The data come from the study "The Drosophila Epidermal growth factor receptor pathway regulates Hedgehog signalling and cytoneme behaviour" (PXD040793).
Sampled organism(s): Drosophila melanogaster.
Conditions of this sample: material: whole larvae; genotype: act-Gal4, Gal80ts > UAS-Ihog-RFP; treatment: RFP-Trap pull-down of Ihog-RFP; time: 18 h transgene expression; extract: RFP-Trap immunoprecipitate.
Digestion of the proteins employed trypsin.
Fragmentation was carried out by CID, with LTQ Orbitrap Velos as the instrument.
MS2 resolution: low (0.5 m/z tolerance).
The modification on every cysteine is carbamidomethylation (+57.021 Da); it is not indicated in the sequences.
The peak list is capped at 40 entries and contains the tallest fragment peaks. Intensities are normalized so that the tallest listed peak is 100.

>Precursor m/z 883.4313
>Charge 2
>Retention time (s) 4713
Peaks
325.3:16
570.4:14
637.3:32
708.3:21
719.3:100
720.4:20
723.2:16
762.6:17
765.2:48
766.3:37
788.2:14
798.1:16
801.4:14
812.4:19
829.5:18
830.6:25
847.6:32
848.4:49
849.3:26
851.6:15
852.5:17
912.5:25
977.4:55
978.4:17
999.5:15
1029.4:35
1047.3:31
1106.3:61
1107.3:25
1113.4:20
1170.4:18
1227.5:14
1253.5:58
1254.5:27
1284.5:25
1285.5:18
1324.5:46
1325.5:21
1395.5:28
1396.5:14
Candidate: VASIAAFEEEPSDSVSK (firm)
Modified residues: none; Monoisotopic mass: 1764.8418 Da; Precursor error: +3.6 ppm; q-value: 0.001; Neutral mass: 1764.848 Da
Interpreted peaks: 719.3 is y7, 848.4 is y8, 977.4 is y9, 1106.3 is y10, 1253.5 is y11, 1324.5 is y12, 1395.5 is y13, 1047.3 is b10, 1029.4 is b10-H2O, 720.4 is y7 M+1, 849.3 is y8 M+1, 978.4 is y9 M+1, 1107.3 is y10 M+1, 1254.5 is y11 M+1, 1325.5 is y12 M+1, 1396.5 is y13 M+1